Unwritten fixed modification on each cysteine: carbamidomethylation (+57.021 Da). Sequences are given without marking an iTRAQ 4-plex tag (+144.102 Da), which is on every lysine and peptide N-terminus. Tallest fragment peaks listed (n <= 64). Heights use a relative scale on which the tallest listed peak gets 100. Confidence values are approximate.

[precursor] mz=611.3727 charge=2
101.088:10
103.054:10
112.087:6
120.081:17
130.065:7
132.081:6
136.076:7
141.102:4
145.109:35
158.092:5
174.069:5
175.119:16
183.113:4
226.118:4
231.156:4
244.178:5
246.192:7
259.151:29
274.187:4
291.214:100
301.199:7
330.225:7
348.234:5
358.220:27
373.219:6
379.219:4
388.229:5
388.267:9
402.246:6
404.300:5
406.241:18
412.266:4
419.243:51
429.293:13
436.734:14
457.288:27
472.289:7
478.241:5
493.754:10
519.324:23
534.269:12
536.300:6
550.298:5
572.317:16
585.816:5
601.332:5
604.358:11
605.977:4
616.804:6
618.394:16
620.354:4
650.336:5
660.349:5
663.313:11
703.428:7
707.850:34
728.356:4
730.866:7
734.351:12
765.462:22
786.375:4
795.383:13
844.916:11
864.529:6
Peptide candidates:
1. NVVFVIDK (99%)
Mods: only the fixed ones
Calculated monoisotopic mass: 1220.7372 Da
Precursor mass error: -5.2 ppm
Share of listed intensity explained: 48%
Cleavages seen: 7 of 7
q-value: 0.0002
From protein: Inter-alpha-trypsin inhibitor heavy chain H4 (ITIH4, Q14624)
Position in protein: 274-281
Taxon: Homo sapiens
Annotation: 120.081 F immonium | 145.109 cleaved tag | 231.156 a1 | 259.151 b1 | 274.187 y1-17 | 291.214 y1 | 330.225 a2 | 358.220 b2 | 388.229 y2-18 | 406.241 y2 | 429.293 a3 | 457.288 b3 | 519.324 y3 | 604.358 b4 | 618.394 y4 | 703.428 b5 | 765.462 y5 | 864.529 y6

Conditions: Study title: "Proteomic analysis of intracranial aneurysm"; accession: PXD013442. This one is from Homo sapiens. Sample details: material: brain vessel tissue; groups in itraq mix: control and three intracranial aneurysm subgroups (pooled). Protease for the digest: trypsin. Precursors were fragmented using HCD; instrument: LTQ Orbitrap.